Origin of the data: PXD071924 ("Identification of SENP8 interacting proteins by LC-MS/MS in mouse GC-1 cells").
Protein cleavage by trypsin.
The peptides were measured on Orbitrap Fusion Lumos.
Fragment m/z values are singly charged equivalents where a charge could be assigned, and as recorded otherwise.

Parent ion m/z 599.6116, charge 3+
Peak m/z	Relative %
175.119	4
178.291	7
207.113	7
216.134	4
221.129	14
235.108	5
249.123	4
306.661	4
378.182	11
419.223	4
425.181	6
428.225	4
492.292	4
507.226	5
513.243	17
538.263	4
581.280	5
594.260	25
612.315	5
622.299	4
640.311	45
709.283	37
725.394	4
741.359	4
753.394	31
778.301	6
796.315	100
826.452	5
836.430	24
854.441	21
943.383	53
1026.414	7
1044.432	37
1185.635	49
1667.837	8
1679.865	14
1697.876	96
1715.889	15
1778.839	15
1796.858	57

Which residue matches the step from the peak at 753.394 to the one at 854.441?
Observed difference: 101.047. Matching residue: threonine (T). Residue mass: 101.048.

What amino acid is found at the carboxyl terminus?
It is lysine (K).

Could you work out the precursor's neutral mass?
First m/z − 1.00728, then × 3: 1795.813 Da.

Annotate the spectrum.
378.18 y3 +C[+57.0215]AK, 507.23 y4 +E, 594.26 y5 +S, 709.28 y6 +D, 796.32 y7 +S, 943.38 y8 +F, 1044.43 y9 +T, 216.13 b2 +SK, 640.31 b6, 753.39 b7 +I, 854.44 b8 +T, 778.30 y7-H2O, 1026.41 y9-H2O, 622.30 b6-H2O, 836.43 b8-H2O, 612.32 a6, 725.39 a7, 826.45 a8, 207.11 int FS-CO, 221.13 int TF-CO, 235.11 int FS, 249.12 int TF, 425.18 int GYGF

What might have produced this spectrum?
#1 SKGYGFITFSDSEC[+57.0215]AK | very strong, 99%